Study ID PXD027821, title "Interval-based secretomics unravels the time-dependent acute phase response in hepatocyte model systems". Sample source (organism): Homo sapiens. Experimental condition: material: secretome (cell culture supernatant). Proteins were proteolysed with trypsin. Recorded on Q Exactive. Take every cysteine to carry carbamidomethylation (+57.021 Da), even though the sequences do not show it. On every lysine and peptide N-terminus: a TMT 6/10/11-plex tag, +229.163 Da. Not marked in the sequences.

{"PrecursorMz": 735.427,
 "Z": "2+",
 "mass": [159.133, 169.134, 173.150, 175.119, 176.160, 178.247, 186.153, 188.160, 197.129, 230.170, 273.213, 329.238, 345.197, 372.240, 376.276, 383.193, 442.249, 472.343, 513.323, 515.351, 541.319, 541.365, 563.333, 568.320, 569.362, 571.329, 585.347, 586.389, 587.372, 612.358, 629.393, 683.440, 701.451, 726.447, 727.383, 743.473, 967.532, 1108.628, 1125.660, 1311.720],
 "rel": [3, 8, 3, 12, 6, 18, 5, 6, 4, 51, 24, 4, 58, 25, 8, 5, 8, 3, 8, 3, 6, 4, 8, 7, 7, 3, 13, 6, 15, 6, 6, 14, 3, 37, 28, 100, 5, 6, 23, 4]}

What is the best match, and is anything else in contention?
#1 DPVADPNKR, confident

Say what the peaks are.
y4	743.473
b1	345.197
cleaved tag	230.170
y4-NH3	726.447
b5	727.383
y4++	372.240
y8	1125.660
y1	175.119
internal-PV-CO	169.134
y8++	563.333
a3	513.323
b2	442.249
internal-PNK	569.362
b4	612.358
y3-NH3	629.393
y8-NH3	1108.628
b3	541.319
internal-PVAD	383.193
internal-PV	197.129
y2-NH3	515.351